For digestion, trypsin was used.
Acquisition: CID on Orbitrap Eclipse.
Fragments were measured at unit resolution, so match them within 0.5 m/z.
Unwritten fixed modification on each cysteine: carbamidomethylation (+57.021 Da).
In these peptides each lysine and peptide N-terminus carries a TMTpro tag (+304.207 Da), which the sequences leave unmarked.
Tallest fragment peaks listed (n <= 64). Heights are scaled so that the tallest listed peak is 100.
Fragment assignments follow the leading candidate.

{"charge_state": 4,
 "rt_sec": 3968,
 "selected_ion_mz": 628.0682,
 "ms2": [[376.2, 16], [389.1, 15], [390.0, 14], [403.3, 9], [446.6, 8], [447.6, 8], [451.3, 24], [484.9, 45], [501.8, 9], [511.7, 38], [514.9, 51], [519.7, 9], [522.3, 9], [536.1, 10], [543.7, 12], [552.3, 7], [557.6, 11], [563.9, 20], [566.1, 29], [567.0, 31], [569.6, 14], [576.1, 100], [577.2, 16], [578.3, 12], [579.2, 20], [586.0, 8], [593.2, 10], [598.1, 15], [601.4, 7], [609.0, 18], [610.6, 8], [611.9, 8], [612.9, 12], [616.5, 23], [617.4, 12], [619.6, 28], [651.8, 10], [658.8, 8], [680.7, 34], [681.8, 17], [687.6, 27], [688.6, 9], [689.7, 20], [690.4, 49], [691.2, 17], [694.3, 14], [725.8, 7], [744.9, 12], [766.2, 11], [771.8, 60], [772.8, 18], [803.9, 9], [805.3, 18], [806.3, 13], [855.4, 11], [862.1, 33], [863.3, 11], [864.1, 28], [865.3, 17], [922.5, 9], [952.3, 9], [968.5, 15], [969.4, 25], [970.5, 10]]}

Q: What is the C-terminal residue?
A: It is lysine (K).

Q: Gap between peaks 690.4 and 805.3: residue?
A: A residue mass of 115.0, that of aspartate (D), matches the observed gap of 114.9.

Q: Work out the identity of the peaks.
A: 451.3 y1, 576.1 y7(2+), 771.8 y10(2+), 514.9 y10(3+), 376.2 b1, 593.2 b3, 690.4 b4, 805.3 b5, 968.5 b6, 484.9 b6(2+), 680.7 b9(2+), 744.9 b10(2+), 601.4 y12-H2O(3+), 691.2 b4 M+1

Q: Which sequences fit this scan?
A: {"ACGPDYYEVEEDGIRK": "99%"}

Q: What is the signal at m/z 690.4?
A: The ion observed at m/z 690.4 is b4. It represents the first 4 residues (ACGP), charge 1+.

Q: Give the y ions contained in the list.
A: y1, y7 and y10.